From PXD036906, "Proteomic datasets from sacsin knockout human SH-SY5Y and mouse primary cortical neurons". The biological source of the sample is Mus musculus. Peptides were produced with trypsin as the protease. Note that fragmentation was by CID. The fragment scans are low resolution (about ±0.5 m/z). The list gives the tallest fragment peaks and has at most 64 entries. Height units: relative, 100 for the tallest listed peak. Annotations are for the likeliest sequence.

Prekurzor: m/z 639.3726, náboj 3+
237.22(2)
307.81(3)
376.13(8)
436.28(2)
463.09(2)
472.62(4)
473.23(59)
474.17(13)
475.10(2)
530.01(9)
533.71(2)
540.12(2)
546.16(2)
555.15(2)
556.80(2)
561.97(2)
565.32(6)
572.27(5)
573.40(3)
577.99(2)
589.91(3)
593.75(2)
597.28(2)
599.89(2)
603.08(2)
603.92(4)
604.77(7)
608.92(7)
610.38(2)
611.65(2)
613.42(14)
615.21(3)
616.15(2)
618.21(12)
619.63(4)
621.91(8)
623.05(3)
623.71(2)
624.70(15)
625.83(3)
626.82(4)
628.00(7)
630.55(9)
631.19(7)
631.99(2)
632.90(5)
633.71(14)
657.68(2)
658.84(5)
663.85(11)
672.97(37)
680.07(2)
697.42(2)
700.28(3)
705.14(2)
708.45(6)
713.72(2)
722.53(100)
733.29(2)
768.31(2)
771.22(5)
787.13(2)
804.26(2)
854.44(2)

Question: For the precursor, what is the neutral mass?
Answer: 1915.096 Da, from (m/z − 1.00728) × 3.

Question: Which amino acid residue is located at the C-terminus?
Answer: Lysine (K).

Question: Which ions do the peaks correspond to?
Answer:
- 376.13: y1 +K[+229.1629]
- 473.23: y2 +P
- 572.27: y3 +V
- 565.32: b8++
- 608.92: b9++ +S
- 672.97: b10++ +Q
- 722.53: b11++ +V
- 597.28: b3-NH3
- 663.85: b10-H2O++
- 530.01: y8++ or b7++
- 633.71: parent-H2O+++
- 474.17: y2 isotope

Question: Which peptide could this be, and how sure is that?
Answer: [+229.1629]-IRDMIAEASQVPK[+229.1629], probability 99%

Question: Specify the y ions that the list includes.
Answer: y1, y2 and y3.